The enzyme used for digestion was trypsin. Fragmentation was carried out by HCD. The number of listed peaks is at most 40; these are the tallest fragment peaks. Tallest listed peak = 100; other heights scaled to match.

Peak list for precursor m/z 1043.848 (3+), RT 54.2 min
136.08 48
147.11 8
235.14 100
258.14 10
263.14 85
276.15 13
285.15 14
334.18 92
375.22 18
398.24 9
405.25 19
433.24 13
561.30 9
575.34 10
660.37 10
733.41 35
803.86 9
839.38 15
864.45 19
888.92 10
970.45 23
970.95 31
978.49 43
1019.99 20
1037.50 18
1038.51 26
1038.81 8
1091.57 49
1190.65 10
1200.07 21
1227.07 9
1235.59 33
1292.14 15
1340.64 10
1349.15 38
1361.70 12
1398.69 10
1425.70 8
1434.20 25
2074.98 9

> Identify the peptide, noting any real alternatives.
YVAVNLATSHPHYDEAGNVLNMGTSIVEK
Conf.: very high
Other contenders: -

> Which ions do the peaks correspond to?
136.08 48 immonium Y
147.11 8 y(1)+
235.14 100 a(2)+
258.14 10 y(2)-H2O+
263.14 85 b(2)+
276.15 13 y(2)+
285.15 14 int(AVN)
334.18 92 b(3)+
375.22 18 y(3)+
398.24 9 int(AVNL)
405.25 19 a(4)+
433.24 13 b(4)+
561.30 9 ?
575.34 10 y(5)+
660.37 10 b(6)+
733.41 35 y(7)+
803.86 9 ?
839.38 15 ?
864.45 19 y(8)+
888.92 10 ?
970.45 23 b(18)++
970.95 31 b(18)++ 13C
978.49 43 y(9)+
1019.99 20 b(19)++
1037.50 18 y(19)++
1038.51 26 ?
1038.81 8 ?
1091.57 49 y(10)+
1190.65 10 y(11)+
1200.07 21 y(22)++
1227.07 9 y(23)-NH3++
1235.59 33 y(23)++
1292.14 15 y(24)++
1340.64 10 y(25)-NH3++
1349.15 38 y(25)++
1361.70 12 y(13)+
1398.69 10 y(26)++
1425.70 8 y(27)-NH3++
1434.20 25 y(27)++
2074.98 9 ?

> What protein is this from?
Beta,beta-carotene 15,15'-dioxygenase (BCO1, Q9HAY6), residues 163 to 191.